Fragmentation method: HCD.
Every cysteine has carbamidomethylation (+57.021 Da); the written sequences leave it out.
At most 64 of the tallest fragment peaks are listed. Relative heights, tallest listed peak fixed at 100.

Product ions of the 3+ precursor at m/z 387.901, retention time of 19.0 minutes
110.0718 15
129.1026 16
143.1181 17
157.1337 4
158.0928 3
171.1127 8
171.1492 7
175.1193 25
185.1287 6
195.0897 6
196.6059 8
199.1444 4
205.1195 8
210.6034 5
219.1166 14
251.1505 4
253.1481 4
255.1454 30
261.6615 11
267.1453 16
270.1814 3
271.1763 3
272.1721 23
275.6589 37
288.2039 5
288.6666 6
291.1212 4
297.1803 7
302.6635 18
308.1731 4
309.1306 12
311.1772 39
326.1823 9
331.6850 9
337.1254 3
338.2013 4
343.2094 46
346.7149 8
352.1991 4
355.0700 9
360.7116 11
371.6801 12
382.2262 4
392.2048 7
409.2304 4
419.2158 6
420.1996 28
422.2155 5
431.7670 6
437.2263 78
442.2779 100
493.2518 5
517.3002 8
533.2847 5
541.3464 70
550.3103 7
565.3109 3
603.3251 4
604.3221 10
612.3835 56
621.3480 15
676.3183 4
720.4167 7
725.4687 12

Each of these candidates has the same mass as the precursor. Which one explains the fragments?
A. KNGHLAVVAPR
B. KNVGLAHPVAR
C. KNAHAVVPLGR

A, i.e. KNGHLAVVAPR.

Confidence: 99%
Peak annotations: 442.2779 y4, 437.2263 b4, 541.3464 y5, 612.3835 y6, 343.2094 y3, 311.1772 b6++, 275.6589 b5++, 255.1454 y2-NH3, 420.1996 b4-NH3, 175.1193 y1, 272.1721 y2, 302.6635 b6-NH3++, 143.1181 internal AV-CO, 267.1453 b5-NH3++, 110.0718 immonium H, 621.3480 b6, 219.1166 b4++, 725.4687 y7, 309.1306 internal NGH, 360.7116 b7++, 604.3221 b6-NH3, 326.1823 y3-NH3, 171.1127 internal AV, 517.3002 y10++, 550.3103 b5, 720.4167 b7, 171.1492 internal VV-CO, 419.2158 b4-H2O, 431.7670 y8++, 195.0897 internal GH, 185.1287 internal LA, 210.6034 b4-NH3++, 533.2847 b5-NH3, 422.2155 internal NGHL, 199.1444 internal VV, 157.1337 internal LA-CO, 382.2262 parent-NH3+++, 352.1991 b7-NH3++, 409.2304 a4, 251.1505 internal HL, 308.1731 internal GHL, 158.0928 y1-NH3, 270.1814 internal AVV, 271.1763 y5++